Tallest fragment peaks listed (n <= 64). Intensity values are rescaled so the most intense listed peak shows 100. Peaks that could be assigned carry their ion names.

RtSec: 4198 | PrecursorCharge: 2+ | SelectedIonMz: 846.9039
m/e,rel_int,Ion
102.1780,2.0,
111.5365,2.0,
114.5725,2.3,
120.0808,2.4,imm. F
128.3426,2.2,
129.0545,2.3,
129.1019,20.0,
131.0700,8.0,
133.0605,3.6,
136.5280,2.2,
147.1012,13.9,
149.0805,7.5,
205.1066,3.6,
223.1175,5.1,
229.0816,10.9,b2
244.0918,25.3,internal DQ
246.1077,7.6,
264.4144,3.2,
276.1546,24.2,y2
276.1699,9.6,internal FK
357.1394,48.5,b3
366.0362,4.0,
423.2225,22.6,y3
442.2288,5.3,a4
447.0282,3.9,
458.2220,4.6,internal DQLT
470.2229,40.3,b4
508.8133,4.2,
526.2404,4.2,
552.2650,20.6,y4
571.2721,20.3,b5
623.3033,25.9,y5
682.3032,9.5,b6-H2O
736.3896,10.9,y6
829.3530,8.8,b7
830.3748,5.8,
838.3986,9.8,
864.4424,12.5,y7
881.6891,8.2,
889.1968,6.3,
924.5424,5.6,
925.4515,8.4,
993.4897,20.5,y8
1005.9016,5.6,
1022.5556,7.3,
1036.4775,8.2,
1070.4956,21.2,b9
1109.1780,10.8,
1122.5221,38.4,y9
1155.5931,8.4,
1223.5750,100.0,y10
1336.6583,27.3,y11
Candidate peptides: {"[+42.0106]-ADQLTEEQIAEFKE": 0.99}
Mods: acetylation on the N-terminus | Mass error: +2.5 ppm | Matched intensity: 73% | Cleavages seen: 11 of 13 | Measured neutral mass: 1691.793 Da | Order not shown by the fragments: A1-D2, K13-E14

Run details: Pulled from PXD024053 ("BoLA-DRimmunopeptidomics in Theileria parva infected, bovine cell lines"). The sample under study is from Bos taurus. No protease digestion was performed before the peptides were measured.